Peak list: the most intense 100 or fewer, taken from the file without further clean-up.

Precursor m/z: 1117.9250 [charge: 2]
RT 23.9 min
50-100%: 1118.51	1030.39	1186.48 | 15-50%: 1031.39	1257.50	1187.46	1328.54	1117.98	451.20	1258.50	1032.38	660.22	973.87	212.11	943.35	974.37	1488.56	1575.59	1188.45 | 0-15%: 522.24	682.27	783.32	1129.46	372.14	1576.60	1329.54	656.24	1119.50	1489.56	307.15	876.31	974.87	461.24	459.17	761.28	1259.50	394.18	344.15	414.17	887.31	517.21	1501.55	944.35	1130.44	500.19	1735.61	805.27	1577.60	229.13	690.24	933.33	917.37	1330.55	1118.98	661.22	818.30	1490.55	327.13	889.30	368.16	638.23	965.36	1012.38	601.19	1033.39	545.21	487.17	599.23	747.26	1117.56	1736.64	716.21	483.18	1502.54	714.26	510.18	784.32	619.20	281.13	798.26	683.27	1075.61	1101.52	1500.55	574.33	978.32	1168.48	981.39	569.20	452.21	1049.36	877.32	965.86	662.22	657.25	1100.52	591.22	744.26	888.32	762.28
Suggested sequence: (+42.01)-MDPNC(+57.02)SC(+57.02)AAGVSC(+57.02)TC(+57.02)AGSC(+57.02)K [high, 99%]
Modified residues: acetylation on the N-terminus, carbamidomethylation on C5, carbamidomethylation on C7, carbamidomethylation on C13, carbamidomethylation on C15 and carbamidomethylation on C19
Matched intensity: 59%
Cleavages seen: 16 of 19
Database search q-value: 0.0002
Protein match: Metallothionein-1F (MT1F, P04733)
Organism: Homo sapiens
Annotation:
internal PN: 212.11
y2+: 307.15
internal DPN: 327.13
internal PNC(+57.02): 372.14
y3+: 394.18
y4+: 451.20
y4+ isotope: 452.21
internal PNC(+57.02)S: 459.17
internal DPNC(+57.02): 487.17
b4+: 500.19
y5+: 522.24
internal PNC(+57.02)SC(+57.02): 619.20
b5+: 660.22
b5+ isotope: 661.22
b5+ 2nd isotope: 662.22
y6+: 682.27
y6+ isotope: 683.27
b6+: 747.26
y7+: 783.32
y7+ isotope: 784.32
y8+: 943.35
y18-NH3++: 965.36
y18-NH3++ isotope: 965.86
y18++: 973.87
y18++ isotope: 974.37
y18++ 2nd isotope: 974.87
b8+: 978.32
y9-H2O+: 1012.38
y9+: 1030.39
y9+ isotope: 1031.39
b9+: 1049.36
y10+: 1129.46
y11-H2O+: 1168.48
y11+: 1186.48
b11-H2O+: 1187.46
y12+: 1257.50
y12+ isotope: 1258.50
y12+ 2nd isotope: 1259.50
y13+: 1328.54
y13+ isotope: 1329.54
y13+ 2nd isotope: 1330.55
y14+: 1488.56
y14+ isotope: 1489.56

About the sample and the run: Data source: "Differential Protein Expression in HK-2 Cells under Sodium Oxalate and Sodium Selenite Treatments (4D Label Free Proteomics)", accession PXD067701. Species of origin: Homo sapiens. The sample: strain: HK-2; material: cells. Digestion enzyme: trypsin. Mass spectrometer Q Exactive, fragmentation HCD.